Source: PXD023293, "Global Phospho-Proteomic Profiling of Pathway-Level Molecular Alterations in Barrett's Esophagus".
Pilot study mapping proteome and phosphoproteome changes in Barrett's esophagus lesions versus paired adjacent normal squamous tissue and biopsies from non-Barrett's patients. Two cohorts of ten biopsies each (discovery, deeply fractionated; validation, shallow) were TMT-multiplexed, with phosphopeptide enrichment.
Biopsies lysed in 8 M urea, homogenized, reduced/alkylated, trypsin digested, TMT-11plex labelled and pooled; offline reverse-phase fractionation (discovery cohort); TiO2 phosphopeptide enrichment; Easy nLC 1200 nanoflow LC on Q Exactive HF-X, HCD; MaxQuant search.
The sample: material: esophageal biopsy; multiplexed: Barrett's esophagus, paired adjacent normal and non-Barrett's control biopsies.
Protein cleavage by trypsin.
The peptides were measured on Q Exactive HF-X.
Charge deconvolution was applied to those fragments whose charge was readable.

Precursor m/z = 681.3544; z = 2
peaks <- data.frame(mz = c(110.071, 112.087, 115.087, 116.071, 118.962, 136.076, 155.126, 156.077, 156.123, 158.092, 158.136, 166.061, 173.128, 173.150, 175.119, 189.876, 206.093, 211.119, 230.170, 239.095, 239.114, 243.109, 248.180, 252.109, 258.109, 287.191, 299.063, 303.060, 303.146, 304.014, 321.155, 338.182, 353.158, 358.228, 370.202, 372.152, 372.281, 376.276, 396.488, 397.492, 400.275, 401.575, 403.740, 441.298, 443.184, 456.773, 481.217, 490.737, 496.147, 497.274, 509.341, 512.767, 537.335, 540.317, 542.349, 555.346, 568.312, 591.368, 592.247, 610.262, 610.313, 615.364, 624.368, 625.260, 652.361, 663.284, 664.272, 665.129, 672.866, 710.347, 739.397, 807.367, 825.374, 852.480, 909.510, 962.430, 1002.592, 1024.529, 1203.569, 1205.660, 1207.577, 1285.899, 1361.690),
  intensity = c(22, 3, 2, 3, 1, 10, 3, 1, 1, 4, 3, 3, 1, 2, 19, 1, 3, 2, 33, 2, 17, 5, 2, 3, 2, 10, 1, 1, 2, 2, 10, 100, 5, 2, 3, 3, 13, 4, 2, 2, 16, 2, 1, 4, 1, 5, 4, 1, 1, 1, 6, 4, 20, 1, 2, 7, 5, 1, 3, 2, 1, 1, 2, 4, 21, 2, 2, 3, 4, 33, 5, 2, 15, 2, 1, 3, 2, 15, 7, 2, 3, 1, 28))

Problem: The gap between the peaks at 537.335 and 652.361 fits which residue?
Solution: Gap 115.026: asparagine (N) with deamidation, residue mass 115.027.

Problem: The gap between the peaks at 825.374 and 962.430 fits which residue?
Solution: The difference is 137.056, which corresponds to histidine (H), residue mass 137.059.

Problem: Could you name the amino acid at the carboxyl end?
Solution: The residue is arginine (R).

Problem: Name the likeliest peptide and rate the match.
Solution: [TMT6plex]-GIHN[Deamidated]SIGDYR (confident)

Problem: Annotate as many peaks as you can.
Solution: 338.182 y(2); 710.347 y(6); 230.170 whole tag; 110.071 imm H; 652.361 b(4); 537.335 b(3); 175.119 y(1); 400.275 b(2); 1024.529 b(8); 825.374 y(7); 372.281 a(2); 136.076 imm Y; 287.191 b(1); 321.155 y(2)-NH3; 509.341 a(3); 739.397 b(5); 158.092 y(1)-NH3; 512.767 b(8) 2+; 112.087 imm R-NH3; 962.430 y(8); 370.202 b(5) 2+; 624.368 a(4); 807.367 y(7)-H2O; 852.480 b(6)